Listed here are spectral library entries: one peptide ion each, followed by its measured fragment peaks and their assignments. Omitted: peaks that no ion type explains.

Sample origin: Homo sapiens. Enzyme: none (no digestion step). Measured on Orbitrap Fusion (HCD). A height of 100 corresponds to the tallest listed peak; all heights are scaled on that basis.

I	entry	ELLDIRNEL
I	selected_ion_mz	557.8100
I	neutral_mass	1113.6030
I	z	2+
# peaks
- pk 84.044 12 "immonium E-H2O"
- pk 86.096 100 "immonium L/I"
- pk 102.055 11 "a(1)"
- pk 132.102 14 "y(1)"
- pk 201.124 10 "int LD-CO"
- pk 215.139 60 "a(2)"
- pk 225.124 7 "b(2)-H2O"
- pk 229.119 11 "int LD"
- pk 243.134 24 "b(2)"
- pk 338.208 9 "b(3)-H2O"
- pk 436.746 8 "y(7)^2"
- pk 453.235 14 "b(4)-H2O"
- pk 483.257 7 "b(8)-H2O^2"
- pk 492.262 6 "b(8)^2"
- pk 513.279 9 "y(4)-H2O"
- pk 514.262 8 "y(4)-NH3"
- pk 531.289 47 "y(4)"
- pk 548.804 9 "prec-H2O^2"
- pk 549.297 9 "prec-NH3^2"
- pk 566.320 8 "b(5)-H2O"
- pk 644.374 65 "y(5)"
- pk 722.419 5 "b(6)-H2O"
- pk 741.390 6 "y(6)-H2O"
- pk 742.377 6 "y(6)-NH3"
- pk 759.400 77 "y(6)"
- pk 872.484 51 "y(7)"
- pk 965.505 15 "b(8)-H2O"
Certainty: 99%

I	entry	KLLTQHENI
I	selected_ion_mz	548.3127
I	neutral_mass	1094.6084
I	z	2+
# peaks
- pk 84.045 10 "immonium E-H2O"
- pk 84.081 100 "immonium K-NH3"
- pk 86.097 49 "immonium L/I"
- pk 101.071 8 "immonium Q"
- pk 110.072 49 "immonium H"
- pk 132.103 10 "y(1)"
- pk 229.120 7 "y(2)-NH3"
- pk 425.745 9 "b(7)^2"
- pk 482.767 15 "b(8)^2"
- pk 512.249 14 "y(4)"
- pk 539.800 9 "prec-NH3^2"
- pk 721.438 10 "b(6)"
- pk 741.355 11 "y(6)"
- pk 836.433 8 "y(7)-H2O"
- pk 837.418 8 "y(7)-NH3"
- pk 850.479 9 "b(7)"
- pk 854.440 21 "y(7)"
- pk 967.524 13 "y(8)"
Certainty: 98%

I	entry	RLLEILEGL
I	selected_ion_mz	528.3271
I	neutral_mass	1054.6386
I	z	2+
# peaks
- pk 84.044 8 "immonium E-H2O"
- pk 86.096 85 "immonium L/I"
- pk 102.055 15 "immonium E"
- pk 132.102 48 "y(1)"
- pk 171.113 5 "y(2)-H2O"
- pk 189.124 68 "y(2)"
- pk 215.139 4 "int LE-CO"
- pk 243.134 11 "int LE"
- pk 253.166 4 "b(2)-NH3"
- pk 300.156 16 "y(3)-H2O"
- pk 318.167 17 "y(3)"
- pk 355.282 3 "a(3)"
- pk 369.748 4 "b(6)^2"
- pk 383.277 6 "b(3)"
- pk 431.251 10 "y(4)"
- pk 434.270 10 "b(7)^2"
- pk 462.780 17 "b(8)^2"
- pk 484.325 10 "a(4)"
- pk 495.293 11 "b(4)-NH3"
- pk 512.320 53 "b(4)"
- pk 519.323 9 "prec-H2O^2"
- pk 544.336 3 "y(5)"
- pk 597.410 16 "a(5)"
- pk 608.381 3 "b(5)-NH3"
- pk 625.405 61 "b(5)"
- pk 710.494 23 "a(6)"
- pk 738.488 72 "b(6)"
- pk 839.536 20 "a(7)"
- pk 867.531 100 "b(7)"
- pk 896.557 3 "a(8)"
- pk 924.552 41 "b(8)"
Certainty: 99%

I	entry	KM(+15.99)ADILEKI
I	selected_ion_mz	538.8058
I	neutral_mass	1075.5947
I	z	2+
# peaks
- pk 84.044 5 "immonium E-H2O"
- pk 84.081 100 "immonium K-NH3"
- pk 86.096 44 "immonium L/I"
- pk 101.107 6 "a(1)"
- pk 102.055 10 "immonium E"
- pk 132.102 6 "y(1)"
- pk 212.140 10 "b(2)-CH4SO"
- pk 243.171 6 "y(2)-NH3"
- pk 260.197 26 "y(2)"
- pk 300.156 7 "int ADI"
- pk 334.107 7 "int M(+15.99)AD"
- pk 371.229 6 "y(3)-H2O"
- pk 389.240 6 "y(3)"
- pk 398.205 6 "b(4)-CH4SO"
- pk 447.191 5 "int M(+15.99)ADI"
- pk 462.202 9 "b(4)"
- pk 506.807 17 "prec-CH4SO^2"
- pk 511.289 7 "b(5)-CH4SO"
- pk 529.799 6 "prec-H2O^2"
- pk 530.293 9 "prec-NH3^2"
- pk 575.287 15 "b(5)"
- pk 624.372 7 "b(6)-CH4SO"
- pk 688.371 14 "b(6)"
- pk 753.414 16 "b(7)-CH4SO"
- pk 801.470 7 "y(7)"
- pk 817.413 30 "b(7)"
- pk 884.510 5 "y(8)-CH4SO"
- pk 948.506 11 "y(8)"
Certainty: 99%

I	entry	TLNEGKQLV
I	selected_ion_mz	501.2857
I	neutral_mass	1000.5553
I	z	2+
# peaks
- pk 84.044 8 "immonium E-H2O"
- pk 84.081 18 "immonium K-NH3"
- pk 86.096 58 "immonium L/I"
- pk 87.055 7 "immonium N"
- pk 101.071 16 "immonium Q"
- pk 118.086 18 "y(1)"
- pk 186.124 10 "int GK"
- pk 187.144 100 "a(2)"
- pk 215.139 25 "b(2)"
- pk 244.093 8 "int NE"
- pk 394.219 8 "y(7)^2"
- pk 442.745 18 "b(8)^2"
- pk 492.776 14 "prec-NH3^2"
- pk 544.345 13 "y(5)"
- pk 673.387 6 "y(6)"
- pk 770.410 9 "y(7)-NH3"
- pk 771.399 19 "b(7)"
- pk 787.429 46 "y(7)"
- pk 884.482 16 "b(8)"
Certainty: 99%

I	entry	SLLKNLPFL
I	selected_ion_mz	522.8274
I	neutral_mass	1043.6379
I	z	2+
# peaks
- pk 84.081 29 "immonium K-NH3"
- pk 86.096 100 "immonium L/I"
- pk 87.055 6 "immonium N"
- pk 120.081 26 "immonium F"
- pk 132.102 44 "y(1)"
- pk 173.128 86 "a(2)"
- pk 201.124 44 "b(2)"
- pk 217.134 14 "int PF-CO"
- pk 228.134 5 "int NL"
- pk 242.186 8 "int LK"
- pk 245.129 14 "int PF"
- pk 279.171 14 "y(2)"
- pk 314.208 8 "b(3)"
- pk 356.230 13 "int LKN"
- pk 376.223 48 "y(3)"
- pk 383.745 25 "b(7)^2"
- pk 422.769 7 "y(7)^2"
- pk 457.280 17 "b(8)^2"
- pk 469.314 10 "int LLKN"
- pk 513.822 7 "prec-H2O^2"
- pk 556.346 13 "b(5)"
- pk 652.406 10 "b(6)-NH3"
- pk 669.430 80 "b(6)"
- pk 731.445 21 "y(6)"
- pk 766.481 7 "b(7)"
- pk 844.529 59 "y(7)"
- pk 913.550 42 "b(8)"
Certainty: 99%